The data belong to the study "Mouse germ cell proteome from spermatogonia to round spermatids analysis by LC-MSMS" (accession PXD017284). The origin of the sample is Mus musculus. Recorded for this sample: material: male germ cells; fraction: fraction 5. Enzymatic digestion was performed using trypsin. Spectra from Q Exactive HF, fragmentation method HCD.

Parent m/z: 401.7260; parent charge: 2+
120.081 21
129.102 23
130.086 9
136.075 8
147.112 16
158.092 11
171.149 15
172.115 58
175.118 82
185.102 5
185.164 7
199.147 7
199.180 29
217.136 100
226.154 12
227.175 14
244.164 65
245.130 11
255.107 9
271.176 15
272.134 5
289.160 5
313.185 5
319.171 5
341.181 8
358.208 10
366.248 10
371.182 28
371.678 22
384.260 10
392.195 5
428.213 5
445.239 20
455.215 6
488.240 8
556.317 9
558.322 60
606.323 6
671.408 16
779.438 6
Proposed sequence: MILSNPK
Assignment confidence: confident
Molecular formula: C35H63N9O10S | Matched intensity: 52% | Cleavages seen: 6 of 6 | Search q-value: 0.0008 | Species: Mus musculus | Residues whose order the peaks leave open: none
Interpreted peaks:
129.102: y1-H2O
130.086: y1-NH3
147.112: y1
199.180: internal-IL-CO
217.136: a2
226.154: y2-H2O
227.175: internal-IL
244.164: y2
245.130: b2
341.181: y3-NH3
358.208: y3
428.213: y4-NH3
445.239: y4
558.322: y5
671.408: y6